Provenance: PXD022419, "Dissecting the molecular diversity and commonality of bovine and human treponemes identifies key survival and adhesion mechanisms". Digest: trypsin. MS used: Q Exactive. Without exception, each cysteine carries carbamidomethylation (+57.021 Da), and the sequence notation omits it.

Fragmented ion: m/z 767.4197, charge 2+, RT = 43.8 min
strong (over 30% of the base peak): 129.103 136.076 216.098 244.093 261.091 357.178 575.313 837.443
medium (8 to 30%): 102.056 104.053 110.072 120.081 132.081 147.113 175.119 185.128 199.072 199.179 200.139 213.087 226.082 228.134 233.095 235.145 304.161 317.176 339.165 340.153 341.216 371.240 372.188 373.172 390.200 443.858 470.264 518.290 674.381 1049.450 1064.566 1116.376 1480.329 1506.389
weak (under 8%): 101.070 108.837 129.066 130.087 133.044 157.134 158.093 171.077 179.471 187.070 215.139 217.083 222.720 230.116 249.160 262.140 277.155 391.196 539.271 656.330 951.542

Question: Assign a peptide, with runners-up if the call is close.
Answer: NELLNIYVGKQDK
How sure: very high, 99%

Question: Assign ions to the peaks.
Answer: y1 (147.113), y2 (262.140), y3 (390.200), y4 (518.290), y5 (575.313), y6 (674.381), y7 (837.443), y9 (1064.566), b2 (244.093), b3 (357.178), b4 (470.264), y1-H2O (129.103), y1-NH3 (130.087), y3-H2O (372.188), y3-NH3 (373.172), b2-H2O (226.082), b3-H2O (339.165), b3-NH3 (340.153), a2 (216.098), int LN-CO (200.139), int LN (228.134), int IY-CO (249.160), int IY (277.155), int LLN (341.216), int NIY (391.196), immonium Q (101.070), immonium E (102.056), immonium Y (136.076)

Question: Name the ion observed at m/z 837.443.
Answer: The ion y7 gives the peak at m/z 837.443; it corresponds to the last 7 residues (YVGKQDK), charge 1+.

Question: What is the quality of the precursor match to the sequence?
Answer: The m/z calculates to 767.4172, so the error is +3.3 ppm.

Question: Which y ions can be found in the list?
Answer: y1, y2, y3, y4, y5, y6, y7 and y9.

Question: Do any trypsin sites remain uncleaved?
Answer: missed=1; after K10.